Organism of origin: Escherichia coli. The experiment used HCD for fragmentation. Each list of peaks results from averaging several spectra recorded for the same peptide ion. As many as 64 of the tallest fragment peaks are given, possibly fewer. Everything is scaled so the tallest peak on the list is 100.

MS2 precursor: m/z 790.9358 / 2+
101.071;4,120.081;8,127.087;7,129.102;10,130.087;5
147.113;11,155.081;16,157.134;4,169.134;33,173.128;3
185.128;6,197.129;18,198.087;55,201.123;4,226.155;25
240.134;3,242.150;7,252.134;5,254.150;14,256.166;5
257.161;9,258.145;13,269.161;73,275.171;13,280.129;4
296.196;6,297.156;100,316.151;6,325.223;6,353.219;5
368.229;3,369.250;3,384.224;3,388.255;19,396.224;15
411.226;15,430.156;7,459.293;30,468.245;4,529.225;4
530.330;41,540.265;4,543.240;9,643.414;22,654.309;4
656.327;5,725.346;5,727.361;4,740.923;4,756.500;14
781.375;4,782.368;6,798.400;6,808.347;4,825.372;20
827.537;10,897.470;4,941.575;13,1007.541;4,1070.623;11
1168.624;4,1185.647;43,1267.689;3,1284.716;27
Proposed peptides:
#1 (carb)-GPVVDENALIAALQK (prob. 99%)
Modified residues: carbamylation on the N-terminus
Share of listed intensity explained: 81%
Protein: Glyoxylate/hydroxypyruvate reductase B (ghrB, P37666)
Taxon: Escherichia coli
Order taken from the database: none
Peak labels:
mz,ion
101.071,imm. Q
129.102,y1-H2O
130.087,y1-NH3
147.113,y1
157.134,int AL-CO
169.134,int PV-CO
185.128,int AL
197.129,int PV
198.087,b2
242.150,int LQ
256.166,int IAA
257.161,y2-H2O
258.145,y2-NH3
269.161,a3
275.171,y2
296.196,int PVV
297.156,b3
368.229,a4
369.250,int ALIA
384.224,int AALQ
388.255,y3
396.224,b4
411.226,int PVVD
430.156,int DENA
459.293,y4
530.330,y5
540.265,int PVVDE
643.414,y6
654.309,int PVVDEN
740.923,y14²⁺
756.500,y7
808.347,b8-NH3
825.372,b8
827.537,y8
941.575,y9
1070.623,y10
1168.624,y11-NH3
1185.647,y11
1267.689,y12-NH3
1284.716,y12